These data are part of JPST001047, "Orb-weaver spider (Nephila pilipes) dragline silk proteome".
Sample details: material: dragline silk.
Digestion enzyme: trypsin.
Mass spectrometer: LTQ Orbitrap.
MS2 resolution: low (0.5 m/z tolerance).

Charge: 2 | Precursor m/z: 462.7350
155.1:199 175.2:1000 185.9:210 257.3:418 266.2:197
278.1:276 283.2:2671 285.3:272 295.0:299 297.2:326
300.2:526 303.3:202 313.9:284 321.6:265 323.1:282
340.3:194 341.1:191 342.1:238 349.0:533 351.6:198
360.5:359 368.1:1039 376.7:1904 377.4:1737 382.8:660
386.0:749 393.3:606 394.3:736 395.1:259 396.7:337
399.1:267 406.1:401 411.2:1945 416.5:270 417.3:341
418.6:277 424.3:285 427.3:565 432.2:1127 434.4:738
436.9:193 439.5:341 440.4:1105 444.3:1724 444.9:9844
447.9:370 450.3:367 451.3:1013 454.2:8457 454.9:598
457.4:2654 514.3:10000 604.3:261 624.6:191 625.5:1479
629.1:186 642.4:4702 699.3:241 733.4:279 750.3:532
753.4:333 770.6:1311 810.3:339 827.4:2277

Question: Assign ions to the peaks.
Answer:
* 155.1 = b(2)
* 175.2 = y(1)
* 266.2 = b(3)-NH3
* 283.2 = b(3)
* 303.3 = y(2)
* 393.3 = b(4)-H2O
* 394.3 = b(4)-NH3
* 411.2 = b(4)
* 450.3 = b(5)-H2O
* 451.3 = b(5)-NH3
* 454.2 = parent-H2O^2
* 457.4 = y(4)
* 514.3 = y(5)
* 604.3 = b(7)-H2O
* 642.4 = y(6)
* 733.4 = b(8)-NH3
* 750.3 = b(8)
* 753.4 = y(7)-NH3
* 770.6 = y(7)
* 827.4 = y(8)

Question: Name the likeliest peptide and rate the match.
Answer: PGQQGPGQR
Conf.: 0.99

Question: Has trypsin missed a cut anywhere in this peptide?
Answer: None present.

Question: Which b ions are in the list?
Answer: b2, b3, b4 and b8.